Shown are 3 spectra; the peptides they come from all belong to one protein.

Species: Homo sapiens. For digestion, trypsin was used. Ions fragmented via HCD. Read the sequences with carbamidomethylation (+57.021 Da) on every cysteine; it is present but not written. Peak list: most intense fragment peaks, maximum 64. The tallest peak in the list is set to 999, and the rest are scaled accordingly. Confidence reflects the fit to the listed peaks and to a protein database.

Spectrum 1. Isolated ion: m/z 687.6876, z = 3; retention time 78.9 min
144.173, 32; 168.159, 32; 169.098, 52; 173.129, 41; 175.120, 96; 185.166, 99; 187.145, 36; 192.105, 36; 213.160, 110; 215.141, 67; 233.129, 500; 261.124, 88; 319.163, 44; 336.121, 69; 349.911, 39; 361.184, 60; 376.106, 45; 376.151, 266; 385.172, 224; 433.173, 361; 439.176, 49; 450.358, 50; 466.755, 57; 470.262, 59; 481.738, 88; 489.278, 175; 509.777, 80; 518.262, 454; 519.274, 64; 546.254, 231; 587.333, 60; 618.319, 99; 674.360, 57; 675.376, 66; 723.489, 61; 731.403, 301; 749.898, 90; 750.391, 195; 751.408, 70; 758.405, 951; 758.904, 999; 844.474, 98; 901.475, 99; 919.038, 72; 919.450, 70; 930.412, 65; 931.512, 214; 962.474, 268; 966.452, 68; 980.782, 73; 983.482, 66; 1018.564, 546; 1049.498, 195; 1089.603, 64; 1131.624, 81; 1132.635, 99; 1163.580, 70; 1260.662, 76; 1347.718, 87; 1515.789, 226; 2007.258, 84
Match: PYDGIPASEISSILEKGER (99%)
Labelled peaks: y1 = 175.120; y3 = 361.184; y4 = 489.278; y5 = 618.319; y6 = 731.403; y7 = 844.474; y8 = 931.512; y9 = 1018.564; y9(2+) = 509.777; y10 = 1131.624; y11 = 1260.662; y12 = 1347.718; y12(2+) = 674.360; y14 = 1515.789; y14(2+) = 758.405; b2 = 261.124; b3 = 376.151; b4 = 433.173; b5 = 546.254; b9 = 930.412; y14-NH3(2+) = 749.898; a2 = 233.129; a5 = 518.262; int(PA) = 169.098; int(YDG) = 336.121; int(PASE) = 385.172; y14(2+) isotope = 758.904; y10 isotope = 1132.635

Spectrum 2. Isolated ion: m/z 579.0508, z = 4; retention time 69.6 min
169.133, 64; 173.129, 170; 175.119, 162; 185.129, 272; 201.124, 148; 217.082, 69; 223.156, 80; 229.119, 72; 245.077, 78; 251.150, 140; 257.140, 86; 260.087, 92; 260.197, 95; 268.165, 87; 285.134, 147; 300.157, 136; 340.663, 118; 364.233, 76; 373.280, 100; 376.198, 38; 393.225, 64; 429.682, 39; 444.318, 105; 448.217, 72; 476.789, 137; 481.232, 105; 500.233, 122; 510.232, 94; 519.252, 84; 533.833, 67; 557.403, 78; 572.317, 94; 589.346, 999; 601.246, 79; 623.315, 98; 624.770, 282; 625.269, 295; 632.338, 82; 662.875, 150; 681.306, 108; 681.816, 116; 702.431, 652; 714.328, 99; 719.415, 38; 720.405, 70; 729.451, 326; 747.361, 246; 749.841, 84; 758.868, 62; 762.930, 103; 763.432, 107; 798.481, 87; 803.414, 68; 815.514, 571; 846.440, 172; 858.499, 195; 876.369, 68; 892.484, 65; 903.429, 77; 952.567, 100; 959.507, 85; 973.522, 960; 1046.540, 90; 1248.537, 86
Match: HFKN(deam)CTSISGDLHILPVAFR (99%)
Labelled peaks: y1 = 175.119; y3 = 393.225; y5 = 589.346; y6 = 702.431; y7 = 815.514; y8 = 952.567; y8(2+) = 476.789; y12(2+) = 662.875; y13(2+) = 719.415; y14(2+) = 762.930; b2 = 285.134; b7 = 876.369; b11 = 1248.537; b11(2+) = 624.770; b12(2+) = 681.306; b13(2+) = 749.841; b13(3+) = 500.233; y3-NH3 = 376.198; y5-NH3 = 572.317; y7-NH3 = 798.481; b7-H2O(2+) = 429.682; a2 = 257.140; int(SI-CO) = 173.129; int(SI) = 201.124; int(LH-CO) = 223.156; int(DL) = 229.119; int(LH) = 251.150; int(SGD) = 260.087; int(PVA) = 268.165; int(LHI) = 364.233; b11(2+) isotope = 625.269; y14(2+) isotope = 763.432

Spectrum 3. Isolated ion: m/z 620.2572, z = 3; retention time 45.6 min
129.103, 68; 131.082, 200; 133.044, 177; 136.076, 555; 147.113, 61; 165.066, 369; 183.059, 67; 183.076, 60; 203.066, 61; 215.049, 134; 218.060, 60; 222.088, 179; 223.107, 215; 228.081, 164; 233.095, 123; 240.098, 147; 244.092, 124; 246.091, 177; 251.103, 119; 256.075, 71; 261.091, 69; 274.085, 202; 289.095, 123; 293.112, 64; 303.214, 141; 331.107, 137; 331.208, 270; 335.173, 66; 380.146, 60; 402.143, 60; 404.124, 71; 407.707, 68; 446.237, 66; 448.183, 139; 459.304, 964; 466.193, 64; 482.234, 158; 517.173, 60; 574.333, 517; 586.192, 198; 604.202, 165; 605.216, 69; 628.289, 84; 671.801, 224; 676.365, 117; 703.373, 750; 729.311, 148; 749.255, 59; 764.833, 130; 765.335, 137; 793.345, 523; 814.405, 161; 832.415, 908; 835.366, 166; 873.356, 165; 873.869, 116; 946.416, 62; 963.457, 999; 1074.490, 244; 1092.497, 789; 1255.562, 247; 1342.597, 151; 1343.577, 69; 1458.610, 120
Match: (ac)-ACGADSYEMEEDGVRK (99%)
Labelled peaks: y1 = 147.113; y2 = 303.214; y4 = 459.304; y5 = 574.333; y6 = 703.373; y7 = 832.415; y8 = 963.457; y8(2+) = 482.234; y9 = 1092.497; y10 = 1255.562; y10(2+) = 628.289; y11 = 1342.597; y11(2+) = 671.801; y12(2+) = 729.311; y13(2+) = 764.833; y14(2+) = 793.345; y15(2+) = 873.356; b2 = 274.085; b3 = 331.107; b4 = 402.143; b5 = 517.173; b6 = 604.202; y1-H2O = 129.103; y7-H2O = 814.405; y7-H2O(2+) = 407.707; y9-H2O = 1074.490; b2-H2O = 256.075; b6-H2O = 586.192; b7-H2O = 749.255; a2 = 246.091; int(DS) = 203.066; int(CG) = 218.060; int(SY-CO) = 223.107; int(EM-CO) = 233.095; int(GAD) = 244.092; int(SY) = 251.103; int(EM) = 261.091; int(CGA) = 289.095; int(YE) = 293.112; int(SYE) = 380.146; int(CGAD) = 404.124; imm(C(cam)) = 133.044; imm(Y) = 136.076; y13(2+) isotope = 765.335

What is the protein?
Epidermal growth factor receptor (EGFR, P00533).

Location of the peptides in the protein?
ACGADSYEMEEDGVRK (310-325), HFKNCTSISGDLHILPVAFR (358-377), PYDGIPASEISSILEKGER (914-932).

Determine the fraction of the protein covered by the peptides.
They cover 55 of 1210 residues (5%).